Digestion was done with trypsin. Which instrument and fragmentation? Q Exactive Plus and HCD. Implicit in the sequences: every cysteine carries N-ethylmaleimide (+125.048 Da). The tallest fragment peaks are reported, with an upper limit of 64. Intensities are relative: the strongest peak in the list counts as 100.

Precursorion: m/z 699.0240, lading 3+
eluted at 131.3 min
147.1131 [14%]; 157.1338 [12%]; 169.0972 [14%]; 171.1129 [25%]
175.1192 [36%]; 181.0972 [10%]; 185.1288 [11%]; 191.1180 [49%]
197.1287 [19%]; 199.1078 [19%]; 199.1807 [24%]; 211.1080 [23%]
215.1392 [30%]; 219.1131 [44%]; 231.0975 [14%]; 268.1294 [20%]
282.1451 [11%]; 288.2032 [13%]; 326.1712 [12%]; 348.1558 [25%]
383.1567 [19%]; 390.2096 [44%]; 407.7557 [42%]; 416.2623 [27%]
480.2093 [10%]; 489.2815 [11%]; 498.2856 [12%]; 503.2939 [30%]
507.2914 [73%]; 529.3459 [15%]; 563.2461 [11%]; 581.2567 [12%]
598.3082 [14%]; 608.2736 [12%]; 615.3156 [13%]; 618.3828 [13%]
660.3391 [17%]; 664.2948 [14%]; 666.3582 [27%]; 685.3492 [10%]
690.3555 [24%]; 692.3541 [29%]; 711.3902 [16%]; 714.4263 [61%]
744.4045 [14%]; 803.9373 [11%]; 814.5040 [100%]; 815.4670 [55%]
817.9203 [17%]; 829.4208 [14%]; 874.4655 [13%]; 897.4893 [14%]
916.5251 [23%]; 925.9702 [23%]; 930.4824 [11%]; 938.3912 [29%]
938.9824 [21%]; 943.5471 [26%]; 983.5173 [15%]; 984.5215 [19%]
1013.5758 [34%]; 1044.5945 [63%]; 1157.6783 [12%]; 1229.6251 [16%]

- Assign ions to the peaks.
  y1 at 147.1131, a2 at 191.1180, b2 at 219.1131, internal Q[Deamidated]PV at 326.1712, b3 at 348.1558, y7²⁺ at 407.7557, b5 at 608.2736, y5 at 618.3828, y13²⁺ at 744.4045, y7 at 814.5040, y14²⁺ at 817.9203, y15²⁺ at 874.4655, b8 at 938.3912, y16²⁺ at 938.9824, y8 at 943.5471, y9 at 1044.5945, y10 at 1157.6783

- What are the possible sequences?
  FAELM[Oxidation]SNEITQ[Deamidated]PVETIKK
Match confidence: high, 99%